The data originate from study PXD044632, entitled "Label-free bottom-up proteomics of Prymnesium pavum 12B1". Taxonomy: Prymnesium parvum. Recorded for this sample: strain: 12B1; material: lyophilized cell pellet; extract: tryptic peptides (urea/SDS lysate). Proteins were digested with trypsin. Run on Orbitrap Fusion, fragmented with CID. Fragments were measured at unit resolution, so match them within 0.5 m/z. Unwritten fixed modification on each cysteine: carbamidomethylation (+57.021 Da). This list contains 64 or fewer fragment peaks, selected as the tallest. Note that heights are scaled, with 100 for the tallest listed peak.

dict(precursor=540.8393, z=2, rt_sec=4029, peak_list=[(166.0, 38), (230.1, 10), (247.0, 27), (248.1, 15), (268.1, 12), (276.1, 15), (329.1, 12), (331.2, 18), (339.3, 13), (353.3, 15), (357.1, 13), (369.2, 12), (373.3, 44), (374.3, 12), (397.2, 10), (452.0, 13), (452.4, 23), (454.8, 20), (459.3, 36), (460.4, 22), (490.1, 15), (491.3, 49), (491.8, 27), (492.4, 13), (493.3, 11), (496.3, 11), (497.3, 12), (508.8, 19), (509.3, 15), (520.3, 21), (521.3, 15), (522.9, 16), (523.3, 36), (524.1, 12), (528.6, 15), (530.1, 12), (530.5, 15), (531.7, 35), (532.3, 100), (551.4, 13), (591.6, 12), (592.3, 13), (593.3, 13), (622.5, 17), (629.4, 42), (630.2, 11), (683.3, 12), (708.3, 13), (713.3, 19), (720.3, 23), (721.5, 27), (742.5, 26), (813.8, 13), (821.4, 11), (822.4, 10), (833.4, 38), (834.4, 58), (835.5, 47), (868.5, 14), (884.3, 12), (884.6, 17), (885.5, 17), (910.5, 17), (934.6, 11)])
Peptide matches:
#1 VPAALVAGAAIK, very strong
Precursor mass error: -5.8 ppm; Explained intensity: 31%; Cleavages seen: 10 of 11; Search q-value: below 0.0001; Observed mass: 1079.664 Da
Peak labels: 532.3 = p-H2O^2, 491.3 = y11^2, 629.4 = y7, 459.3 = y5, 742.5 = y8, 452.4 = b5, 331.2 = y3, 622.5 = b7, 884.6 = y10, 530.5 = y6, 339.3 = b4, 551.4 = b6, 268.1 = b3, 934.6 = b11, 630.2 = y7+i, 821.4 = b10